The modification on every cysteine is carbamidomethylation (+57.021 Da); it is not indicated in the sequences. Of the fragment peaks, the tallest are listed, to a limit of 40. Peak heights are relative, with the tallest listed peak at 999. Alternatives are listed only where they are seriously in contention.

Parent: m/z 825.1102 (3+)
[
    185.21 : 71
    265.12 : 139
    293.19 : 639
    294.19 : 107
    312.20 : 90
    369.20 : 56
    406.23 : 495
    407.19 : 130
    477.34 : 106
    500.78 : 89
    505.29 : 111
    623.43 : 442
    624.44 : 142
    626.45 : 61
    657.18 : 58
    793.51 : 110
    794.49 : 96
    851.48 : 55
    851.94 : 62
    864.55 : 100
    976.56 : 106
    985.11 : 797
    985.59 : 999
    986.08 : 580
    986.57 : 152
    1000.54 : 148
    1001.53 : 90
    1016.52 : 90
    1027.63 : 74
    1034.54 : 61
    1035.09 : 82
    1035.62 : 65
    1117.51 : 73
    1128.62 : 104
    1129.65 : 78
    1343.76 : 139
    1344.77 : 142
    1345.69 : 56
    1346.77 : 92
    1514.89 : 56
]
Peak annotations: 312.20 = y2; 623.43 = y5; 793.51 = y7; 864.55 = y8; 1027.63 = y9; 1128.62 = y10; 1343.76 = y13; 851.94 = y17^2; 985.11 = y20^2; 657.18 = y20^3; 1034.54 = y21^2; 293.19 = b2; 406.23 = b3; 505.29 = b4; 1000.54 = b10-17; 265.12 = a2; 477.34 = a4; 407.19 = b3 isotope; 624.44 = y5 isotope; 1001.53 = b10-17 isotope; 1129.65 = y10 isotope; 1344.77 = y13 isotope
Proposed peptides: {"YEIVPGITSGIGSATYAGIPLTHR": "very strong"}
Modifications: none; Chemical formula: C112H177N29O34; Calculated monoisotopic mass: 2472.3013 Da; Error: +3.0 ppm; Matched intensity: 60%; Bonds covered: 11 of 23; Source protein: uroporphyrinogen-III C-methyltransferase (Nmar_0492, A9A1A2)

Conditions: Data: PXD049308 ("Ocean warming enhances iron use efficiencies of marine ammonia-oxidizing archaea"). The sample was obtained from Nitrosopumilus maritimus SCM1. The protease here was trypsin. MS instrument: Orbitrap Fusion. Expect fragment mass errors of up to 0.5 m/z.